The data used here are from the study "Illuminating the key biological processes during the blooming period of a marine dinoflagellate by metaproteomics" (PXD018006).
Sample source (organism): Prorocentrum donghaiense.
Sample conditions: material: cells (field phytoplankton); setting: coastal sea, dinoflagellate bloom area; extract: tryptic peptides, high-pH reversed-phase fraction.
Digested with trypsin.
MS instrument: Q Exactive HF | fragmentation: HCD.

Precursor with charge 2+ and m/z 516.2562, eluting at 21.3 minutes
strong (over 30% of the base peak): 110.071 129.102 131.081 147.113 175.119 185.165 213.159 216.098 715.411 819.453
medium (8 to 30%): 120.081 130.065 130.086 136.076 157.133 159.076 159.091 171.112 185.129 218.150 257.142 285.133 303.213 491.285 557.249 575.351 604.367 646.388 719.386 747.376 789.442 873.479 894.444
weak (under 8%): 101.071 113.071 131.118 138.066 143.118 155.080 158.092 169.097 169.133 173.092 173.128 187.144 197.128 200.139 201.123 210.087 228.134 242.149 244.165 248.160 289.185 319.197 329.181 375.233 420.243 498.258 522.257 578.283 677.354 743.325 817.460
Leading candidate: HFGTNWAAK
Confidence: very high
Modified residues: none
Elemental formula: C48H66N14O12
Monoisotopic mass: 1030.4985 Da
Intensity explained: 36%
Order not fixed by the main ion series: G3-N5
Ion assignments: 110.071 immonium H; 129.102 y(1)-H2O; 147.113 y(1); 120.081 immonium F; 257.142 a(2); 130.086 y(1)-NH3; 285.133 b(2); 159.091 immonium W; 218.150 y(2); 747.376 y(7); 557.249 b(5); 894.444 y(8); 200.139 y(2)-H2O; 743.325 b(6); 201.123 y(2)-NH3; 289.185 y(3)